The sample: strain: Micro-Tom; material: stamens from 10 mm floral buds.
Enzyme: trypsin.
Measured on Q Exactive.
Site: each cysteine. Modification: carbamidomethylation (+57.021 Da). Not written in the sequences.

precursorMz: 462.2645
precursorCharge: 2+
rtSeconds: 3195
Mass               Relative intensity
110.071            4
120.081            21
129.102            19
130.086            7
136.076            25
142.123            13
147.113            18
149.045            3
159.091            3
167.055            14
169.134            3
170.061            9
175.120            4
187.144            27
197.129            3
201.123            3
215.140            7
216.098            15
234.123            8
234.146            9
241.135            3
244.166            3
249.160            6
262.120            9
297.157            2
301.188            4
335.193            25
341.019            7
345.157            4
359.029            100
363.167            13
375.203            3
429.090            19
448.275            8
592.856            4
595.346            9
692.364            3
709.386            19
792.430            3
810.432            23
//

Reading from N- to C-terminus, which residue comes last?
K, that is, lysine.

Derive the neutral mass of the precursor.
M = (m/z − 1.00728) × 2 = 922.514 Da.

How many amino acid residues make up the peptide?
Peptide length = 8 residues.

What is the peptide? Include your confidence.
1. ITNFLTSK (near certain, 99%)

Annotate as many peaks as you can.
m/z 187.14: a2
m/z 335.19: y3
m/z 810.43: y7
m/z 120.08: immonium F
m/z 709.39: y6
m/z 129.10: y1-H2O
m/z 147.11: y1
m/z 363.17: int. TNF
m/z 595.35: y5
m/z 234.15: y2
m/z 448.28: y4
m/z 215.14: b2
m/z 130.09: y1-NH3
m/z 345.16: int. TNF-H2O
m/z 301.19: a3
m/z 197.13: b2-H2O
m/z 375.20: int. NFL
m/z 792.43: y7-H2O
m/z 692.36: y6-NH3

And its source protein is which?
O-fucosyltransferase family protein (LOC101266139, A0A3Q7HCV5), residues 63 to 70; number of other genes with the same peptide: 1.

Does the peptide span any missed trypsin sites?
Missed sites: 0.

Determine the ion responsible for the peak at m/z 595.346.
m/z 595.346 is due to y5, that is, the last 5 residues (FLTSK), charge 1+.